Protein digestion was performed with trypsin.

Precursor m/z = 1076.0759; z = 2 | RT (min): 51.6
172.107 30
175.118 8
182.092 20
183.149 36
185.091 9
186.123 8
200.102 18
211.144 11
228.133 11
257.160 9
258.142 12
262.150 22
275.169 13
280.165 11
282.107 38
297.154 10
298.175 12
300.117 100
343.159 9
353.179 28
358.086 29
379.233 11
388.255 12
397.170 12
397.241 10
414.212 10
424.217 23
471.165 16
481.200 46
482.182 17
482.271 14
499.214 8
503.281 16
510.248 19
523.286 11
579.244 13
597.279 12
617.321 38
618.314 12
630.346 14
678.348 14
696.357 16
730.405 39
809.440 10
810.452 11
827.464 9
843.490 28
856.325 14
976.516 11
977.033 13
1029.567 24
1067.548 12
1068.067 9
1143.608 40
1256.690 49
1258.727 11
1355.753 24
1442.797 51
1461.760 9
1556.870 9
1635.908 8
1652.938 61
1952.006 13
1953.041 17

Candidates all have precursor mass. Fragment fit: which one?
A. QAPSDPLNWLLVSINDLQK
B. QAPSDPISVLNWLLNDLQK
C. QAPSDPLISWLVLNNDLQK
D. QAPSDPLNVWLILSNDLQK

B, sequence QAPSDPISVLNWLLNDLQK. The matched b and y ions number 11 for A, 16 for B, 10 for C and 10 for D.

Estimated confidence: 0.99
Labelled peaks: [(172.11, "a2"), (182.09, "b2-18"), (183.15, "internal-PI-28"), (185.09, "internal-PS"), (200.10, "b2"), (211.14, "internal-PI"), (228.13, "internal-LN"), (257.16, "y2-18"), (258.14, "y2-17"), (275.17, "y2"), (280.17, "internal-PIS-18"), (282.11, "internal-PSD-18"), (297.15, "b3"), (298.18, "internal-PIS"), (300.12, "internal-PSD"), (343.16, "internal-LND"), (388.26, "y3"), (397.17, "internal-PSDP"), (397.24, "internal-PISV"), (414.21, "internal-LNW"), (481.20, "b5-18"), (482.18, "b5-17"), (499.21, "b5"), (503.28, "y4"), (579.24, "b6-17"), (617.32, "y5"), (730.41, "y6"), (843.49, "y7"), (976.52, "y17^2"), (1029.57, "y8"), (1067.55, "p-17^2"), (1143.61, "y9"), (1256.69, "y10"), (1355.75, "y11"), (1442.80, "y12"), (1635.91, "y14-17"), (1652.94, "y14")]